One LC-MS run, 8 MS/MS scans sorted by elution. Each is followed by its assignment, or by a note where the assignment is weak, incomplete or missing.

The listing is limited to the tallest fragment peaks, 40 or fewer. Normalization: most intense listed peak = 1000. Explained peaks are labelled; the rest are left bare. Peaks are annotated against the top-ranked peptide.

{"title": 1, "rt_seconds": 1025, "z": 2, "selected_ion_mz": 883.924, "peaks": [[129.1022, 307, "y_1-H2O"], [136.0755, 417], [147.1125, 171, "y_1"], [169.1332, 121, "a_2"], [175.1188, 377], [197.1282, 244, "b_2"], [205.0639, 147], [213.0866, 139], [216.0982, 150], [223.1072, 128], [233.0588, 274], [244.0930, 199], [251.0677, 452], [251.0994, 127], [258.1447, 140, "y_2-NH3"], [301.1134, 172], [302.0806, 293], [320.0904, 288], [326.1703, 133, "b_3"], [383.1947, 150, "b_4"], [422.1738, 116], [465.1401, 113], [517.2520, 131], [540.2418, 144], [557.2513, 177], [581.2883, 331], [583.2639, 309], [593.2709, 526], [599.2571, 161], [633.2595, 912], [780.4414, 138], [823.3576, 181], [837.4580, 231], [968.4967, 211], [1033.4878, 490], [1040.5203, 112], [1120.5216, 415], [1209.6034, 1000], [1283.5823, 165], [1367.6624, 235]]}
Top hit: [Delta:H(2)C(2)]-LGEGENTMTKEEFQK (35%); something else (65%)
Neutral mass: 1765.833 Da

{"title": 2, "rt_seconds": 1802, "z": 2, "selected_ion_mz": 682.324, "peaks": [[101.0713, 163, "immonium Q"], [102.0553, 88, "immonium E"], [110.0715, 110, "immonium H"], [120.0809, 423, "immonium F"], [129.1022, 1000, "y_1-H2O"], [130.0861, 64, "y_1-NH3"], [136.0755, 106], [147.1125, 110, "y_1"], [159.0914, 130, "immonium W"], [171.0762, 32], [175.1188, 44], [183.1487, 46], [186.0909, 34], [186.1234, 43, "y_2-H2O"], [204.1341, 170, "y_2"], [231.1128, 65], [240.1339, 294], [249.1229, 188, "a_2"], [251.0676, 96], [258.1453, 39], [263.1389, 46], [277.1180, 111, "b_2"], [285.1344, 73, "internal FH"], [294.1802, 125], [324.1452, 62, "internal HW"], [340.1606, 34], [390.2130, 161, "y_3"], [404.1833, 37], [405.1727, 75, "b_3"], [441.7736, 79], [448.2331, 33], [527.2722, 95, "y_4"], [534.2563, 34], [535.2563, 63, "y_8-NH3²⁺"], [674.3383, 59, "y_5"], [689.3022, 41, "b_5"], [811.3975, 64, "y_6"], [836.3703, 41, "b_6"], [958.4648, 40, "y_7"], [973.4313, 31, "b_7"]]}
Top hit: FEQFHFHWGK via the M+1 peak (99%)
Molecular formula: C68H83N17O14 | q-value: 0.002 | Neutral mass: 1362.633 Da (M+1 peak)

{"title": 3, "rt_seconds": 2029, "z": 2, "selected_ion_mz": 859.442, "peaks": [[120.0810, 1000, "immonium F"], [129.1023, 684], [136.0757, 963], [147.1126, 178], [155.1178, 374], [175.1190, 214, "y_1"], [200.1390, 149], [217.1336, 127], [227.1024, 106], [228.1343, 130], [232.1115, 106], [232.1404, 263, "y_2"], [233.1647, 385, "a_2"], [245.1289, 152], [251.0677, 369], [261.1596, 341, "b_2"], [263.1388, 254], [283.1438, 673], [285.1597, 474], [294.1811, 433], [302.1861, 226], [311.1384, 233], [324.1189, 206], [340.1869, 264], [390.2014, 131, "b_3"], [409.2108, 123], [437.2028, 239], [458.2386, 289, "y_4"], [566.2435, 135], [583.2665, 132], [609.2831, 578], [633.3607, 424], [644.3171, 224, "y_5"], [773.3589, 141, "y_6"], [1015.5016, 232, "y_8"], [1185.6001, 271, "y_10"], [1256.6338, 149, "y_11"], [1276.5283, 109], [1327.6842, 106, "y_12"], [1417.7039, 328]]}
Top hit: FLEAAGINKEWPEGR via the M+1 peak (99%)
Molecular formula: C78H117N21O23 | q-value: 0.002 | Neutral mass: 1716.869 Da (M+1 peak)

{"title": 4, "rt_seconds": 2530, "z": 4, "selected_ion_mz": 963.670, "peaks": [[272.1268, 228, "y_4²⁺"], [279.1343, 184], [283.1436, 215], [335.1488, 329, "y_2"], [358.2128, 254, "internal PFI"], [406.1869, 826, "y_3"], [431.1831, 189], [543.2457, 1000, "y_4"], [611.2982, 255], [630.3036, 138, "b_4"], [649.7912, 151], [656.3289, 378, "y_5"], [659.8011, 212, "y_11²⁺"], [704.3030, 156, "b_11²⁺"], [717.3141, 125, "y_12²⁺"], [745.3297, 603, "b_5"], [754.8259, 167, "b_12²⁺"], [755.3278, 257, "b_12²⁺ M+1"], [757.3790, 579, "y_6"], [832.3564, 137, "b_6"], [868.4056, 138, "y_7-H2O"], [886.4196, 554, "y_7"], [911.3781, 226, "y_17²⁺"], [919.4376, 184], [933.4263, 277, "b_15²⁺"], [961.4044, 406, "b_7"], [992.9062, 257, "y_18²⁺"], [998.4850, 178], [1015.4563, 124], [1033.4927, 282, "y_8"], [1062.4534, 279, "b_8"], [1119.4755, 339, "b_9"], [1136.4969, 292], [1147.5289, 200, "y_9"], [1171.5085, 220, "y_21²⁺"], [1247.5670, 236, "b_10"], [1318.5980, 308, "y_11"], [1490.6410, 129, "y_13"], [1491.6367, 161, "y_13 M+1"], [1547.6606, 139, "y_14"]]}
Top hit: RFYYDSETGKC[Carbamidomethyl]TPFIYGGC[Carbamidomethyl]GGN[Deamidated]GNNFETLHAC[Carbamidomethyl]R via the M+2 peak (90%)
Molecular formula: C166H237N47O54S3 | Neutral mass: 3850.651 Da (M+2 peak)

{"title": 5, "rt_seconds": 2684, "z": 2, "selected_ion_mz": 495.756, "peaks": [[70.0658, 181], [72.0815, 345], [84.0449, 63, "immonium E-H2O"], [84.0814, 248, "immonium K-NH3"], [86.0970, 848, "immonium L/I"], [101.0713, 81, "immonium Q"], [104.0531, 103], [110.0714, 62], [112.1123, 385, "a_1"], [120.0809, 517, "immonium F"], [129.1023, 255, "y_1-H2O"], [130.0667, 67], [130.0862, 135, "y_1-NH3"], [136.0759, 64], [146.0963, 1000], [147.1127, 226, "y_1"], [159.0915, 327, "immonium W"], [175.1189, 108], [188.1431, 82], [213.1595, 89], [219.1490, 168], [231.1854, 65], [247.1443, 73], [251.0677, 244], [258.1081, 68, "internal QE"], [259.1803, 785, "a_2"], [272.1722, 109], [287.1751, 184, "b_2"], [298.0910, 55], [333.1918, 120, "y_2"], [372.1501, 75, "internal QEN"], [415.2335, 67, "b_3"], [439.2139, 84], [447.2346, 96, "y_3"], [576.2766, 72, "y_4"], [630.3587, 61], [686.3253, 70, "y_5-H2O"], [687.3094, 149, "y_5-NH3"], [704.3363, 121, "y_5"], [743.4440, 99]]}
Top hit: [Delta:H(2)C(2)]-IFQENWK (75%); something else (25%)
Neutral mass: 989.497 Da

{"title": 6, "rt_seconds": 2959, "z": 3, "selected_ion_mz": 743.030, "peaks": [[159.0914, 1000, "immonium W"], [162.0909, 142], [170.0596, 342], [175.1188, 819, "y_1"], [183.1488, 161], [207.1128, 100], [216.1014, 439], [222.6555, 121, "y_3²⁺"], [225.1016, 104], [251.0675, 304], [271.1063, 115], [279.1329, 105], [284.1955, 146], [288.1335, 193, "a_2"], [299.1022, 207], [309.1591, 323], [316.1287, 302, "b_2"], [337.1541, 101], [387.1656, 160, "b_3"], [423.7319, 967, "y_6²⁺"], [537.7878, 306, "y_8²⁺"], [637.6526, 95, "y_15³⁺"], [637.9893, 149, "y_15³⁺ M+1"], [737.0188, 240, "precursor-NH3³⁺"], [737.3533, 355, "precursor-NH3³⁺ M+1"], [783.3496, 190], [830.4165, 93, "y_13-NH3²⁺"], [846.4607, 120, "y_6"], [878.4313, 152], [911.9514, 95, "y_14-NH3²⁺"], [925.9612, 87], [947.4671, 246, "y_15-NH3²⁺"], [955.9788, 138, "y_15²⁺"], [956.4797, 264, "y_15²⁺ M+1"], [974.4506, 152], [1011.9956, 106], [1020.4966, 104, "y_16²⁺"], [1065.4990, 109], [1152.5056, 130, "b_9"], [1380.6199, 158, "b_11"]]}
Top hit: WEAYFSRPDIDSWELRR via the M+1 peak (90%)
Molecular formula: C102H144N28O29 | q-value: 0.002 | Neutral mass: 2226.068 Da (M+1 peak)

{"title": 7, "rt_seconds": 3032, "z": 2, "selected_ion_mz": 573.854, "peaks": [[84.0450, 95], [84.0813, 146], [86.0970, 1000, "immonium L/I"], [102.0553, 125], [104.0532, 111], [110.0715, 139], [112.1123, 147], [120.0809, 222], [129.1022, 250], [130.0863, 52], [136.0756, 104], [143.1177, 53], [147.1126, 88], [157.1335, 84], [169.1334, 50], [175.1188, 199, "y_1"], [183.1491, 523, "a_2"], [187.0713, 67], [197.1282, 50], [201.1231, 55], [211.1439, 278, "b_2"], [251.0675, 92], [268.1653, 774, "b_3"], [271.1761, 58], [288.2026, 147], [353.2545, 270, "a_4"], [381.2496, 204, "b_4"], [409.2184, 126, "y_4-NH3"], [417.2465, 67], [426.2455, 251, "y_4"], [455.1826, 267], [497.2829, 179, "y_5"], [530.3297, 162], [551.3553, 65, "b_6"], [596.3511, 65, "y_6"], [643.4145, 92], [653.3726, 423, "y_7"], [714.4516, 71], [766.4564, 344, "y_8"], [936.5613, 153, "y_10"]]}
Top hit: [Delta:H(2)C(2)]-ALGILGVAPPGR (90%)
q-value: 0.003 | Neutral mass: 1145.693 Da

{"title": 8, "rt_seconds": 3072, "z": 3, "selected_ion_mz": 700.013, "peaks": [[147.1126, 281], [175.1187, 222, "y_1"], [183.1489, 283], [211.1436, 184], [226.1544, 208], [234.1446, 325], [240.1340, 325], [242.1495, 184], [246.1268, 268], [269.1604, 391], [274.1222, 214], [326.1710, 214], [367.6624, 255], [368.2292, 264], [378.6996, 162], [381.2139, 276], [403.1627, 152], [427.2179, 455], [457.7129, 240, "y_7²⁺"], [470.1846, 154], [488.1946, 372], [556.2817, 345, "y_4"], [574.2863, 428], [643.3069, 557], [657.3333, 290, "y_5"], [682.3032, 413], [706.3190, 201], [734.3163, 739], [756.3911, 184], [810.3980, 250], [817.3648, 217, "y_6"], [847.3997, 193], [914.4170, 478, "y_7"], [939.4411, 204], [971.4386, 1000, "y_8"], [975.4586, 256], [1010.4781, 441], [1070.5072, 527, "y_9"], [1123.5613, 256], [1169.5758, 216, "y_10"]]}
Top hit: RGIC[Carbamidomethyl]SEPKVVGPC[Carbamidomethyl]TAYFR via the M+1 peak (90%)
Molecular formula: C91H145N27O26S2 | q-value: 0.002 | Neutral mass: 2097.017 Da (M+1 peak)

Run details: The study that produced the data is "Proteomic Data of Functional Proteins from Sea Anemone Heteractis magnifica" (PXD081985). Proteins of the sea anemone Heteractis magnifica tentacle and column were profiled by integrating transcriptome and shotgun proteomics to catalogue venom and functional protein families. This deposit holds tissue proteome runs; the tissues were compared descriptively. Conditions of this sample: organism: Heteractis magnifica; material: tentacle tissue. For digestion, trypsin was used. The peptide ions were fragmented by HCD; the mass spectrometer was Q Exactive.